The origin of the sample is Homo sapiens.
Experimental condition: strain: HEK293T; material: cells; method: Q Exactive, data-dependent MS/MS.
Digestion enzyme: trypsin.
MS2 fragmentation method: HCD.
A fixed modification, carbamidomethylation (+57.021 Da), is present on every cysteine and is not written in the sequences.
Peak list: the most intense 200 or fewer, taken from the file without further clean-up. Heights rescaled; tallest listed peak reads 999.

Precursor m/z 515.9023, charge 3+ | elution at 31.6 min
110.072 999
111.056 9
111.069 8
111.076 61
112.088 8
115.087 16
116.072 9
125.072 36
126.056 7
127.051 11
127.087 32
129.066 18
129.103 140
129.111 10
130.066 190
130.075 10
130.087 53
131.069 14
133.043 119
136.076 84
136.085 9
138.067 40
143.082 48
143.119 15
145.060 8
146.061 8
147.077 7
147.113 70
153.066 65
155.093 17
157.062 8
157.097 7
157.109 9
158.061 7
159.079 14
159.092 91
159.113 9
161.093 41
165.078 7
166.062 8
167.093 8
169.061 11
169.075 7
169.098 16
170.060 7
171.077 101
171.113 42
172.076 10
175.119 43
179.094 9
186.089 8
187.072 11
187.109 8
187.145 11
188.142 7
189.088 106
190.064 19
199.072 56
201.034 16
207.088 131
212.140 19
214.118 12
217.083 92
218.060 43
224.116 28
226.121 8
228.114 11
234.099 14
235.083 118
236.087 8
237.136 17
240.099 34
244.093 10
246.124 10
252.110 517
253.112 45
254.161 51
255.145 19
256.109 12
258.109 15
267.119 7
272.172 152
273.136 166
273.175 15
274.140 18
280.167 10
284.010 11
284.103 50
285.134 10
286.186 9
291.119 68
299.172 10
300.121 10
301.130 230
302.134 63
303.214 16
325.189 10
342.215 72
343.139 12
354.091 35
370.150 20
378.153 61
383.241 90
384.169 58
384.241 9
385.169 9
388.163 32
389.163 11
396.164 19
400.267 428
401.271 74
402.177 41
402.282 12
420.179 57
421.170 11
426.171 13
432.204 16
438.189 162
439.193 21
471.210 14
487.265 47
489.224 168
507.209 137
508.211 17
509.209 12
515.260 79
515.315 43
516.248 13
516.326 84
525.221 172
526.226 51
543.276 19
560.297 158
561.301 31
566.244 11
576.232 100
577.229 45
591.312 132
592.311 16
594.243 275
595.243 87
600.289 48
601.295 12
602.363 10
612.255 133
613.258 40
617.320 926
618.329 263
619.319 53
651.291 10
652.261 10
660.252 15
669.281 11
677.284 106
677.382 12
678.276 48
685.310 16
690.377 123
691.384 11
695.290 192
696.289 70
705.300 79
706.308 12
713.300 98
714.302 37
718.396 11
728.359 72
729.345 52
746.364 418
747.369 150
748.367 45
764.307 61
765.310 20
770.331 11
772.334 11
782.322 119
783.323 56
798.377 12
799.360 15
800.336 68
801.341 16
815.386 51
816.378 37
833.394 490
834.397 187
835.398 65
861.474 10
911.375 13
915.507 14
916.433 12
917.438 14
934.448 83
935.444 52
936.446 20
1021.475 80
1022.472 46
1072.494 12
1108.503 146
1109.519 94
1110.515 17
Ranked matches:
1. HNWSSTSEGCPRK [firm, 99%]
PTMs: only the fixed ones
Theoretical neutral mass: 1544.6790 Da
Intensity explained: 72%
Backbone bonds with an ion: 11 of 12
Precursor neutral mass: 1544.685 Da
Stretches of unproven order: H1-N2
Ions assigned: 147.113 [y1], 303.214 [y2], 400.267 [y3], 560.297 [y4], 617.320 [y5], 746.364 [y6], 833.394 [y7], 934.448 [y8], 1021.475 [y9], 1108.503 [y10], 252.110 [b2], 438.189 [b3], 525.221 [b4], 612.255 [b5], 713.300 [b6], 800.336 [b7], 129.103 [y1-18], 130.087 [y1-17], 286.186 [y2-17], 383.241 [y3-17], 543.276 [y4-17], 600.289 [y5-17], 728.359 [y6-18], 815.386 [y7-18], 916.433 [y8-18], 234.099 [b2-18], 235.083 [b2-17], 420.179 [b3-18], 507.209 [b4-18], 594.243 [b5-18], 695.290 [b6-18], 782.322 [b7-18], 224.116 [a2], 685.310 [a6], 772.334 [a7], 161.093 [int ST-28], 169.061 [int EG-18], 171.077 [int ST-18], 187.072 [int EG], 189.088 [int ST], 190.064 [int GC-28], 199.072 [int SE-18], 217.083 [int SE], 218.060 [int GC], 254.161 [int PR], 273.136 [int NW-28], 301.130 [int NW], 370.150 [int NWS-18], 388.163 [int NWS], 110.072 [H immonium], 112.088 [R-17 immonium], 133.043 [C(cam) immonium], 159.092 [W immonium], 111.076 [H immonium 13C], 236.087 [b2-17 13C], 253.112 [b2 13C], 274.140 [int NW-28 13C], 302.134 [int NW 13C], 384.241 [y3-17 13C], 389.163 [int NWS 13C], 401.271 [y3 13C], 439.193 [b3 13C], 508.211 [b4-18 13C], 509.209 [b4-18 13C2], 526.226 [b4 13C], 561.301 [y4 13C], 595.243 [b5-18 13C], 601.295 [y5-17 13C], 613.258 [b5 13C], 618.329 [y5 13C], 696.289 [b6-18 13C], 714.302 [b6 13C], 747.369 [y6 13C], 748.367 [y6 13C2], 783.323 [b7-18 13C], 801.341 [b7 13C], 834.397 [y7 13C], 835.398 [y7 13C2], 917.438 [y8-18 13C], 935.444 [y8 13C], 936.446 [y8 13C2], 1022.472 [y9 13C]